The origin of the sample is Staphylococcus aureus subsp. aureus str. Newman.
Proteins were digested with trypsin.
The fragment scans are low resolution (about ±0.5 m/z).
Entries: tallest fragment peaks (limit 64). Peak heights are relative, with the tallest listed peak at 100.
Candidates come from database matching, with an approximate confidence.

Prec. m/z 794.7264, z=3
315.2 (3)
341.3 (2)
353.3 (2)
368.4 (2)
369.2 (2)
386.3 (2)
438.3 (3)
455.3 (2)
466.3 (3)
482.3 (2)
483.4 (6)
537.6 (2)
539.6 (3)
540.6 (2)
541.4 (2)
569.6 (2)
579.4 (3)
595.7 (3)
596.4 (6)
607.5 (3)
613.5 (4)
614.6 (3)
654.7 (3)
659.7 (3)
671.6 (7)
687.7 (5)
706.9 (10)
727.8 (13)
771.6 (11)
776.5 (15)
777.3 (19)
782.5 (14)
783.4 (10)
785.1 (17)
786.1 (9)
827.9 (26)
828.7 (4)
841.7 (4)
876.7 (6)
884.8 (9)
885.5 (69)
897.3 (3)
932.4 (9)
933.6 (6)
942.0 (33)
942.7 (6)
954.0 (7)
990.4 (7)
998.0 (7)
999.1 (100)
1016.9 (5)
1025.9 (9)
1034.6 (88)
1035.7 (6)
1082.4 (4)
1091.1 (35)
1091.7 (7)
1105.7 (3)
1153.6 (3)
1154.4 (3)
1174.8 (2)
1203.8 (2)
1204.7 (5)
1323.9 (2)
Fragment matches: 999.1 (y17++) | 1034.6 (y18++) | 885.5 (y15++) | 1091.1 (y19++) | 942.0 (y16++) | 827.9 (y14++) | 727.8 (y19+++) | 771.6 (y13++) | 706.9 (y12++) | 1025.9 (y18-H2O++ or y18-NH3++) | 671.6 (y11++) | 596.4 (b6-NH3) | 613.5 (b6) | 607.5 (y10++) | 315.2 (b3) | 386.3 (b4)
Candidates, best first: {"SNLANLDLEAQSEVYK[Label:13C(6)15N(2)]NNADR[Label:13C(6)15N(4)]": "99%"}
Modifications: a heavy SILAC label on K16 and a heavy SILAC label on R21
Explained intensity: 63%
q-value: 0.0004
Protein: Uncharacterized protein (NWMN_0987, A0A0H3K843)
Precursor neutral mass: 2381.157 Da
Residues the ladder does not order: S1-N2, S12-R21